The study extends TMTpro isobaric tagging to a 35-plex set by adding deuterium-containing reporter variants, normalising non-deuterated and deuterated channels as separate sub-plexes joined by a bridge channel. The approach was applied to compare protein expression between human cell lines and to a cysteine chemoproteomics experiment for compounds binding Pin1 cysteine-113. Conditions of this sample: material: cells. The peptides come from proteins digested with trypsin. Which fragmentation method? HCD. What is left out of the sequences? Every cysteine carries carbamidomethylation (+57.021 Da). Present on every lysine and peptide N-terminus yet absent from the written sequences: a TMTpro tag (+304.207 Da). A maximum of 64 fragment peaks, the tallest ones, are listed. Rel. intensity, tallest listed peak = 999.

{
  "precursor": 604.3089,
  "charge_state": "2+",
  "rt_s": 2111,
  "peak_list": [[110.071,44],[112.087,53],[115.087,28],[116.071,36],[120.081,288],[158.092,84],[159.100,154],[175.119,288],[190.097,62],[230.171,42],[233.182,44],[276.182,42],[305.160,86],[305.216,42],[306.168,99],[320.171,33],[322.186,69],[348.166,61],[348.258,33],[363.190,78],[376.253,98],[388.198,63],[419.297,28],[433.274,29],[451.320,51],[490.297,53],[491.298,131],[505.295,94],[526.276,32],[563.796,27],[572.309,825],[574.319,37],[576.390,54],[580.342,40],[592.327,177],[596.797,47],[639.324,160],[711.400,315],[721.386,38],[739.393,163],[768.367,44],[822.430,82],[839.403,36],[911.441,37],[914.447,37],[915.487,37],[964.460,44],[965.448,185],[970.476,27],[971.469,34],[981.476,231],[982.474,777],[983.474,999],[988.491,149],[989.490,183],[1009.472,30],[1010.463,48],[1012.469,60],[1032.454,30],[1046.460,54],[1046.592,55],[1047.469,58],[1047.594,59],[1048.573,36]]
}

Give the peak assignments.
Imm-R-17 = 112.087 | Imm-F = 120.081 | y1-17 = 158.092 | y1 = 175.119 | y2-17 = 305.160 | cleaved tag = 305.216 | y2 = 322.186 | a1 = 348.258 | b1 = 376.253 | b2 = 505.295 | parent-64^2 = 572.309 | b3-18 = 574.319 | b3 = 592.327 | y5-64 = 639.324 | a4 = 711.400 | b4-18 = 721.386 | b4 = 739.393 | y6-64 = 768.367 | b5-64 = 822.430

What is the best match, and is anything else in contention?
AESFM[Oxidation]FR (prob. 0.98)

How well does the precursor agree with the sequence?
By calculation the m/z is 604.3087, which means an error of +0.4 ppm.

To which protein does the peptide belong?
S-methyl-5'-thioadenosine phosphorylase (MTAP, Q13126), residues 181 to 187.